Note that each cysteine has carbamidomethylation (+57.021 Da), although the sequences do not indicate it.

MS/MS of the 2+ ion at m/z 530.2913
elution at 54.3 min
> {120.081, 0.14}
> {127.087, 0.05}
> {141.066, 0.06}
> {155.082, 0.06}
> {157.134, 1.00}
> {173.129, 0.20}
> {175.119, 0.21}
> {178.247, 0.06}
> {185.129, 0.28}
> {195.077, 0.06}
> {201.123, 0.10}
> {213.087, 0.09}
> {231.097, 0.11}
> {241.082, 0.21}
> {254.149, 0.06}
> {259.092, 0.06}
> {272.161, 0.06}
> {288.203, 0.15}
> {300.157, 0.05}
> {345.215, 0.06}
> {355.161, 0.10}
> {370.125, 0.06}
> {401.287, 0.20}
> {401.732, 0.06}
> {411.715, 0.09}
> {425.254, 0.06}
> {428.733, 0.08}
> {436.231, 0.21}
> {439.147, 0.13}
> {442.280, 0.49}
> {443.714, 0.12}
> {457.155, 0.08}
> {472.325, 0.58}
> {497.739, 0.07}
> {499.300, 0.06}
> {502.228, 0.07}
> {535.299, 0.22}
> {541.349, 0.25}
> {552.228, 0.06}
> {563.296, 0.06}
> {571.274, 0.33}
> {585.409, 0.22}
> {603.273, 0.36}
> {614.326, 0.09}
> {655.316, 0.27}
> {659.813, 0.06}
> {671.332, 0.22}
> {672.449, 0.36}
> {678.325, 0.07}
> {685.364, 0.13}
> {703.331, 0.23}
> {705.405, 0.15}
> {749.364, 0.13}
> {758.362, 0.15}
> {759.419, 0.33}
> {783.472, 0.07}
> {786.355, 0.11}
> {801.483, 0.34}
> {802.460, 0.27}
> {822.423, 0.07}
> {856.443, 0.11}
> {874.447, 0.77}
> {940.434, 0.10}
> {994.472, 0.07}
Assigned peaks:
- 175.119: y1
- 288.203: y2
- 401.287: y3
- 472.325: y4
- 585.409: y5
- 801.483: y7
- 259.092: b2
- 783.472: y7-H2O
- 241.082: b2-H2O
- 370.125: b3-H2O
- 457.155: b4-H2O
- 231.097: a2
- 254.149: internal SLA-H2O
- 272.161: internal SLA
Hits:
* EEESLAILR (prob. 0.90)
Modifications: none
Calculated mass: 1058.5608 Da
Precursor mass error: +6.8 ppm
Bond coverage: 6 of 8
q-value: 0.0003
Residues the ladder does not order: E3-S4
Another precursor seems to contribute: RPGTENMPGIVGFGR, 3+, precursor 529.94. Ions: y4 436.231, y5 535.299, b6 655.316, y7 705.405, b7 786.355, y8 802.460, b9 940.434

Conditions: Species sampled: Moorella thermoacetica ATCC 39073. Sample conditions: strain: ATCC 39073. Digestion was done with trypsin. Tandem mass spectra were obtained on Orbitrap Fusion Lumos by means of HCD fragmentation.